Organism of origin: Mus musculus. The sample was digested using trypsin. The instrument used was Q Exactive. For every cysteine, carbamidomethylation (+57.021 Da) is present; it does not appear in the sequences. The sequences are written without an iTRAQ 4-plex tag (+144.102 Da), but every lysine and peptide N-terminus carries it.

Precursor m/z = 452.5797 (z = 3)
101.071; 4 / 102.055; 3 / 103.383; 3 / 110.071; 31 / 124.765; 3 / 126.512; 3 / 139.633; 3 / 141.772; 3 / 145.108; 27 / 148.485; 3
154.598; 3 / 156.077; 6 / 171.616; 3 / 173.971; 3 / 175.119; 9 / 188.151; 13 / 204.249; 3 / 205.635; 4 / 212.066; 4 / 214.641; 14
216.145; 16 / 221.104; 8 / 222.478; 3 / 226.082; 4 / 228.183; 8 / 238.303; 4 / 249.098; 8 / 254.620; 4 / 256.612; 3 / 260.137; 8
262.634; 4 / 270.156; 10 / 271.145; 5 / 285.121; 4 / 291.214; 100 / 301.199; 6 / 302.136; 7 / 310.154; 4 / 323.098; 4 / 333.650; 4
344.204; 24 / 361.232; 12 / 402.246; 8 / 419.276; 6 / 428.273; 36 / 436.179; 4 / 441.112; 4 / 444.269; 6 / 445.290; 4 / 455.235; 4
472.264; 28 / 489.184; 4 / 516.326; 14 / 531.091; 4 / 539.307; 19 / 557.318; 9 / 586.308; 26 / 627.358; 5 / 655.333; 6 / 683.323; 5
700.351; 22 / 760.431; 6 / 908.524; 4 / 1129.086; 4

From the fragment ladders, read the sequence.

The precursor sits at m/z 452.5797 with charge 3+, so the neutral mass is 1354.717 Da.

The y ladder begins at 19.018 (water plus a proton) and is read from the C-terminus:
y1 291.214: +272.196 = K(+144.10)
y2 428.273: +137.059 = H
y3 557.318: +129.045 = E
MH+ - last y ion: 798.41 = a stretch of undetermined residues

b series read N-terminus first; origin at a proton (1.007):
b1 216.145: +215.138 = A with the terminal +144.10
b2 344.204: +128.059 = Q
b3 472.264: +128.060 = Q
b4 586.308: +114.044 = N
b5 700.351: +114.043 = N

Across the two ladders, b 700.351 to the complement of y 557.318: 99.06 = V

Peptide: AQQNNVEHK | calculated mass: 1354.720 Da.

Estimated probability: 99%
Peaks accounted for:
291.214	y1 +K
428.273	y2 +H
214.641	y2^2+
557.318	y3 +E
216.145	b1 +A
344.204	b2 +Q
472.264	b3 +Q
586.308	b4 +N
700.351	b5 +N
539.307	y3-H2O
270.156	y3-H2O^2+
455.235	b3-NH3
683.323	b5-NH3
188.151	a1
444.269	a3
101.071	imm(Q)
102.055	imm(E)
110.071	imm(H)
145.108	cleaved tag